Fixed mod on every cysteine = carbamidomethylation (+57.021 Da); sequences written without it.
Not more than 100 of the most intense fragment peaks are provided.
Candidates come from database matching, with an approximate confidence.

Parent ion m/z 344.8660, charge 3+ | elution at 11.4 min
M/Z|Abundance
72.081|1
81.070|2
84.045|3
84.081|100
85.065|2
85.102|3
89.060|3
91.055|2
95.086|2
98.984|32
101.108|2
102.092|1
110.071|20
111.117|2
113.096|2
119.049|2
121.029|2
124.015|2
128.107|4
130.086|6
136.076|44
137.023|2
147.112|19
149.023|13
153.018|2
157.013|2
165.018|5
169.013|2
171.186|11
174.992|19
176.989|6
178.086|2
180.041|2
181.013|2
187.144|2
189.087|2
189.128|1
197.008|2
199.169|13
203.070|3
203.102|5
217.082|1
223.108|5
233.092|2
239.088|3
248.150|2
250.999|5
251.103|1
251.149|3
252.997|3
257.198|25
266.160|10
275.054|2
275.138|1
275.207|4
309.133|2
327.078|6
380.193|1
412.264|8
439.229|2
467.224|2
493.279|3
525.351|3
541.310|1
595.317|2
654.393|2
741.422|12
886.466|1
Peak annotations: 84.081: immonium K-NH3, 136.076: immonium Y, 257.198: y2-H2O, 110.071: immonium H, 147.112: y1, 741.422: y6, 412.264: y3, 130.086: y1-NH3, 275.207: y2, 84.045: immonium E-H2O, 525.351: y4, 467.224: int SELH, 101.108: a1, 654.393: y5, 380.193: int ELH, 886.466: b7, 275.138: b2-NH3
First choice: KYSELHKK (prob. 99%)
Modified residues: none; Theoretical neutral mass: 1031.5764 Da; Protein's organism: Schistosoma mansoni; Precursor neutral mass: 1031.576 Da

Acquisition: Organism of origin: Schistosoma mansoni. Experimental condition: material: male posterior third (back end); time: adult, 45 days after mouse infection; sex: male. Protein digestion was performed with trypsin.